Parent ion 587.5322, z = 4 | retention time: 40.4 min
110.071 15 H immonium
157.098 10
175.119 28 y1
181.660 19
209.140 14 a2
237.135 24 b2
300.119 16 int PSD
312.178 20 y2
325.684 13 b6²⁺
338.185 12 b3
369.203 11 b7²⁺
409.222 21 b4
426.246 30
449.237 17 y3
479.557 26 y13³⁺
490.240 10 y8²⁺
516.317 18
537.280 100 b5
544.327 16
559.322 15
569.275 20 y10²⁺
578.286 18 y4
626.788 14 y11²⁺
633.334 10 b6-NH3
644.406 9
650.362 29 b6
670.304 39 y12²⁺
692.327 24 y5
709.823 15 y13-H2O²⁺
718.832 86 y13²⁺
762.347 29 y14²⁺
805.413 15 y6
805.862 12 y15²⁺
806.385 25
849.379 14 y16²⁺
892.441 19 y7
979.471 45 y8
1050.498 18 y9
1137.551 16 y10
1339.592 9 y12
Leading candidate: HVTAQLSSSPSDSASSLNEHHR, high, 99%
Mods: none
Chemical formula: C95H151N33O37
Share of listed intensity explained: 84%
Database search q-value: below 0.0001
Measured neutral mass: 2346.100 Da

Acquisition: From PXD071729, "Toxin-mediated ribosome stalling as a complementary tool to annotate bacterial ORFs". The origin of the sample is Mycobacterium tuberculosis H37Rv. Proteolytic enzyme: trypsin. Instrument used: Orbitrap Eclipse.